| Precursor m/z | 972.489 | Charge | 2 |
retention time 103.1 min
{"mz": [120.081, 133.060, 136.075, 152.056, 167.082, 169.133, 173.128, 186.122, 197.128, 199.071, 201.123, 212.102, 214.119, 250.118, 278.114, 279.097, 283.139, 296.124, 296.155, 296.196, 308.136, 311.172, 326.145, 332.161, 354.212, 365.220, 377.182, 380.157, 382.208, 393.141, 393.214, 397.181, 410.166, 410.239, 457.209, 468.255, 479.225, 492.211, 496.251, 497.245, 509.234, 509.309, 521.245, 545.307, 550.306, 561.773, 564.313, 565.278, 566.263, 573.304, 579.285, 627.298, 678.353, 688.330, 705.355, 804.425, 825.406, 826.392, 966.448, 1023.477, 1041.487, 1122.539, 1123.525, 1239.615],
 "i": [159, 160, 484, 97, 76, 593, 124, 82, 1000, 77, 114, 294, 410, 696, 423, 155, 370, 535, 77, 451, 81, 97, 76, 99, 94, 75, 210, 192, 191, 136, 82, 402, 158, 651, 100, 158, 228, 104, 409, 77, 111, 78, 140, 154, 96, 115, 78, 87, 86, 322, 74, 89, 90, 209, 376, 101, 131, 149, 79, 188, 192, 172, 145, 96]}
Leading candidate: NPNAVSLEDTVVPVVNYN
Probability: 0.99
Other candidates: none found
Modifications: none | Chemical formula: C85H134N22O30 | Theoretical neutral mass: 1942.9636 Da | Matched intensity: 79% | Backbone bonds with an ion: 12 of 17 | Protein: Dipeptidyl-peptidase 5 (AFUA_2G09030, P0C959) | Precursor neutral mass: 1942.963 Da | Stretches of unproven order: N1-P2, S6-E8, D9-T10, P13-V14
Interpreted peaks:
133.060 → y1
136.075 → imm Y
169.133 → internal-VP-CO
173.128 → internal-SL-CO
186.122 → internal-VN-CO
197.128 → internal-VP
201.123 → internal-SL
212.102 → b2
214.119 → internal-VN
278.114 → y2-H2O
279.097 → y2-NH3
283.139 → internal-PNA
296.124 → y2
296.196 → internal-VVP
308.136 → b3-H2O
326.145 → b3
377.182 → internal-VNY
380.157 → b4-NH3
382.208 → internal-PNAV
393.141 → y3-NH3
397.181 → b4
410.166 → y3
410.239 → internal-PVVN
468.255 → a5
479.225 → b5-NH3
492.211 → y4-NH3
496.251 → b5
509.234 → y4
565.278 → b6-H2O
566.263 → b6-NH3
573.304 → internal-PVVNY
678.353 → b7-H2O
688.330 → y6-NH3
705.355 → y6
804.425 → y7
825.406 → b8
1023.477 → b10-H2O
1041.487 → b10
1122.539 → b11-H2O
1123.525 → b11-NH3
1239.615 → b12

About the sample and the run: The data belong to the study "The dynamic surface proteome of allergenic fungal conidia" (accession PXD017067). Sample details: strain: CEA10; material: resting conidia. The peptides come from proteins digested with trypsin. Which instrument? Q Exactive.